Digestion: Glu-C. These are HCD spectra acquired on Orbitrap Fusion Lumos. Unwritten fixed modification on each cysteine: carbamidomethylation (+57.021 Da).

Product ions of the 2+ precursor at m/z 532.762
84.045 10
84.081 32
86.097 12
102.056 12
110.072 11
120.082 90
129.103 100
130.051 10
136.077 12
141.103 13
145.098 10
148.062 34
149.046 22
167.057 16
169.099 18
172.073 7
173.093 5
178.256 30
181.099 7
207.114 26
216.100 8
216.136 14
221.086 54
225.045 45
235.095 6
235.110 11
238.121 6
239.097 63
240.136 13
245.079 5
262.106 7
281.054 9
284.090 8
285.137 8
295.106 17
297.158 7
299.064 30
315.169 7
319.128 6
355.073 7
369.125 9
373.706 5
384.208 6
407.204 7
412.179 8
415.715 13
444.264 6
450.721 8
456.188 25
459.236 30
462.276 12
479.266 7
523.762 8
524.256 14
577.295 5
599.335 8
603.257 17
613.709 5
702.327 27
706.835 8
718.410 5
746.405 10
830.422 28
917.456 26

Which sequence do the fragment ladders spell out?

The precursor has m/z 532.762 and charge 2+, which gives a neutral mass of 1063.509 Da.

The y series goes from the C-terminus, and its starting value is water plus a proton (19.018):
y1 148.062: +129.044 = E
y2 262.106: +114.044 = N
y3 319.128: +57.022 = G
y4 456.188: +137.060 = H
y5 603.257: +147.069 = F
y6 702.327: +99.070 = V
y7 830.422: +128.095 = K
Delta (MH+ - last y): 234.09 = perhaps A + Y, or F + S, or H + P (order unknown)

b ladder (N-terminus first), start = proton (1.007):
b2 235.110: +234.103 = perhaps A + Y, or F + S, or H + P (order unknown)
b4 462.276: +227.166 = perhaps K + V (order unknown)
b6 746.405: +284.129 = perhaps F + H (order unknown)
How far from the last b ion to MH+ minus water? 300.10 = residues not identified by this step

Sequence with mass gaps: [234.103]KVFHGNE.

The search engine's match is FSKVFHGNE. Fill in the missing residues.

FS accounts for the 234.103 gap (calc. 234.100).
Total: 1063.509 Da calculated, 1063.509 Da from the precursor.

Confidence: 99%
Identified fragments: y1 at 148.062 | y2 at 262.106 | y3 at 319.128 | y4 at 456.188 | y5 at 603.257 | y6 at 702.327 | y7 at 830.422 | y7^2 at 415.715 | b2 at 235.110 | b4 at 462.276 | b6 at 746.405 | b6^2 at 373.706 | b8^2 at 459.236 | y1-18 at 130.051 | y2-17 at 245.079 | y7-17^2 at 407.204 | b4-18 at 444.264 | b8-17^2 at 450.721 | a2 at 207.114 | a6 at 718.410 | parent-18^2 at 523.762 | parent-17^2 at 524.256 | internal VFH at 384.208 | imm(E-18) at 84.045 | imm(K-17) at 84.081 | imm(E) at 102.056 | imm(H) at 110.072 | imm(F) at 120.082